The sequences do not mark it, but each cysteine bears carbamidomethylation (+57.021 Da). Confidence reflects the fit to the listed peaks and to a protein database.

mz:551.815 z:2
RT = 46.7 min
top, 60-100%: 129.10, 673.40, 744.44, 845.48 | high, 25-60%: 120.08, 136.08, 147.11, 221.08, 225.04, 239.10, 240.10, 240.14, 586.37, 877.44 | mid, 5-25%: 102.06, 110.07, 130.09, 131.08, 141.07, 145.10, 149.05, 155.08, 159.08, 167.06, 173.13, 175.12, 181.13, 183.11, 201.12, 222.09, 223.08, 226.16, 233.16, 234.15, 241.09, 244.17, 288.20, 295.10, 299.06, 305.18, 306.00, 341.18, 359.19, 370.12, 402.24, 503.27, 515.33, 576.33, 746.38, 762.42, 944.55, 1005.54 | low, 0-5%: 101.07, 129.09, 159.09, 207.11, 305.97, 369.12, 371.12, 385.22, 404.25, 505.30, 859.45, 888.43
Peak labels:
mz,ion
131.08,a2
141.07,b2-18
159.08,b2
175.12,y1
240.14,b3-18
288.20,y2
341.18,b4-18
359.19,b4
385.22,y3-17
402.24,y3
515.33,y4
586.37,y5
673.40,y6
744.44,y7
845.48,y8
944.55,y9
ID: GTVTASALNIR - 99%
Chemical formula: C46H83N15O16
Theoretical neutral mass: 1101.6142 Da
Matched intensity: 38%
Bond coverage: 9 of 10
Protein match: SH3-domain protein (CD630_11350, Q18AZ7)
Position in protein: 35-45

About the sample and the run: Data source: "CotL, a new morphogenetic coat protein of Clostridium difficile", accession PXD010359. Sample source (organism): Clostridioides difficile 630. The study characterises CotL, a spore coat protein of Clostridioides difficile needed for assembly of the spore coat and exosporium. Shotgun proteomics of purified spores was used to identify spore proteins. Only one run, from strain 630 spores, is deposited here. Conditions of this sample: strain: 630; material: spores; extract: total spore proteins, urea 8 M. The protease used was trypsin. Note that the data were acquired on Q Exactive HF with HCD fragmentation.